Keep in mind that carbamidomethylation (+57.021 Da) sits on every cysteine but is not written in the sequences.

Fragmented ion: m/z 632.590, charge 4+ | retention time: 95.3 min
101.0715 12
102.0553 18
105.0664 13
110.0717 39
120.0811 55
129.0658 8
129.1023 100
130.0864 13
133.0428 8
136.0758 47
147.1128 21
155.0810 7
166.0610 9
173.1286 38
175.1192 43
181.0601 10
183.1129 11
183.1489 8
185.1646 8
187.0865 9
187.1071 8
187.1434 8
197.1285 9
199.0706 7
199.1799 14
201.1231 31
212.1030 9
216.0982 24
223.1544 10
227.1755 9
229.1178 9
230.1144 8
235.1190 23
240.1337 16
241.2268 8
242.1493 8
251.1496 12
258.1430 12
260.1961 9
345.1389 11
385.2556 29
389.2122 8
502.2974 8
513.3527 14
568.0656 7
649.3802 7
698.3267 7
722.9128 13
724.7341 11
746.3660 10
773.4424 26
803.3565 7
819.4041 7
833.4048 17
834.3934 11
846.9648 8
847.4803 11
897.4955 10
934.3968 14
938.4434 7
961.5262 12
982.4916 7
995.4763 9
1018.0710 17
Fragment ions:
175.1192  y1 +R
385.2556  y3 +PL
513.3527  y4 +K
649.3802  y11^2
722.9128  y12^2 +F
773.4424  y13^2 +T
846.9648  y14^2 +F
897.4955  y15^2 +T
961.5262  y16^2 +Q
1018.0710  y17^2 +L
724.7341  y18^3 +H
568.0656  y19^4 +P
101.0715  imm Q
102.0553  imm E
110.0717  imm H
120.0811  imm F
Suggested sequence: GSNPHLQTFTFTRVELGEKPLR - very high
Modified residues: none | Chemical formula: C113H179N33O33 | Theoretical neutral mass: 2526.3343 Da | Share of listed intensity explained: 32% | Backbone bonds with an ion: 12 of 21 | Observed mass: 2526.331 Da | Order not shown by the fragments: G1-N3, T12-E18, P20-L21

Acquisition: Sample from Homo sapiens. Experimental condition: material: peripheral blood mononuclear cells; treatment: inflammatory stimulation plus dexamethasone; extract: nuclear proteins; method: Q Exactive LC-MS/MS. Proteins were cut into peptides with trypsin. MS2 fragmentation method: HCD.